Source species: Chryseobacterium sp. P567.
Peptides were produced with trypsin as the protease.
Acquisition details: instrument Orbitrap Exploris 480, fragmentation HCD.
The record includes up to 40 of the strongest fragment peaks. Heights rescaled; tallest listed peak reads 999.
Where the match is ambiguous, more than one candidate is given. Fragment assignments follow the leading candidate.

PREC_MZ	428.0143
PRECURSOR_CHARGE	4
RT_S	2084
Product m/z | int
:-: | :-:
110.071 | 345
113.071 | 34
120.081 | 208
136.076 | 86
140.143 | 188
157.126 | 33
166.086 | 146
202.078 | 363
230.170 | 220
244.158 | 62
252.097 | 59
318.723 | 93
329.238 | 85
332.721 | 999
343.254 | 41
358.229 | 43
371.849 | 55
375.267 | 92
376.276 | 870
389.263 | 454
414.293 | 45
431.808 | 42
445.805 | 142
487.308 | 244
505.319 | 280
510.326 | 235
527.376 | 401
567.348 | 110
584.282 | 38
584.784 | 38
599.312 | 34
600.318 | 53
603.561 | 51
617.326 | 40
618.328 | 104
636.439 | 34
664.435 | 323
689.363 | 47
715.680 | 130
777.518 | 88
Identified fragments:
- 110.071: imm H
- 230.170: cleaved tag
- 244.158: y2-H2O++
- 332.721: b4++
- 343.254: b1
- 376.276: y1
- 389.263: b5++
- 414.293: b2
- 445.805: b6++
- 487.308: y2-H2O
- 505.319: y2
- 510.326: b7++
- 527.376: b3
- 567.348: b8++
- 636.439: a4
- 664.435: b4
- 777.518: b5
Possible sequences: {"[+229.1629]-IALHIIENAEK[+229.1629]": "high, 99%"}
PTMs: a TMT 6/10/11-plex tag on the N-terminus and a TMT 6/10/11-plex tag on K11
Formula: C72[13C]8H135N17[15N]2O21
Theoretical neutral mass: 1708.0289 Da
Neutral mass: 1708.028 Da
Stretches of unproven order: none